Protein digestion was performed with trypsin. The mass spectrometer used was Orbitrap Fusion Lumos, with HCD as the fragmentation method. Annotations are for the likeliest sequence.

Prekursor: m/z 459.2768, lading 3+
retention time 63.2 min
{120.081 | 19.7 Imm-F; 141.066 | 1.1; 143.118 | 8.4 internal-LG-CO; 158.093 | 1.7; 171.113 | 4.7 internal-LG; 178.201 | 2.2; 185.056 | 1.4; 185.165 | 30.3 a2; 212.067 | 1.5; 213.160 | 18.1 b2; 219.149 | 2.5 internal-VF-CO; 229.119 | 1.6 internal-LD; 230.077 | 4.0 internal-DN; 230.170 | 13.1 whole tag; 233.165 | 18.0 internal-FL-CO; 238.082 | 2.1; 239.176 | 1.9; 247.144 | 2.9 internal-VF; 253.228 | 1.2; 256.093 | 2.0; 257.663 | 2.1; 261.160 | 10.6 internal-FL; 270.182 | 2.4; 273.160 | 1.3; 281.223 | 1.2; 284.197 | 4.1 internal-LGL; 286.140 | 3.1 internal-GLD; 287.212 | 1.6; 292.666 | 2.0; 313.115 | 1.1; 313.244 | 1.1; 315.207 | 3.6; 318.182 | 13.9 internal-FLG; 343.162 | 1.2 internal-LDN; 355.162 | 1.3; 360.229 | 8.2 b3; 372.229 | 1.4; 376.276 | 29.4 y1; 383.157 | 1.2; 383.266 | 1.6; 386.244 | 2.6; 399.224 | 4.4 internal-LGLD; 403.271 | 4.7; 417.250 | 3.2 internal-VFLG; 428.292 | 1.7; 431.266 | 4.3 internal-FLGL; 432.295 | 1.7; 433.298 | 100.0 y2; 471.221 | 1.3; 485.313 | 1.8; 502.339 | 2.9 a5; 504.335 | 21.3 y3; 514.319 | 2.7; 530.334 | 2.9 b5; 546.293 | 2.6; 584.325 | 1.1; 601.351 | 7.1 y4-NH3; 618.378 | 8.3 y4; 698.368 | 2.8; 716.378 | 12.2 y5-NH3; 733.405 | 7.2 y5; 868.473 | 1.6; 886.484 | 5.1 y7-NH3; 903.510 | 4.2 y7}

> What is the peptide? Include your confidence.
LVFLGLDNAGK[TMT6plex] (confident)

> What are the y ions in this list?
y1, y2, y3, y4, y5 and y7.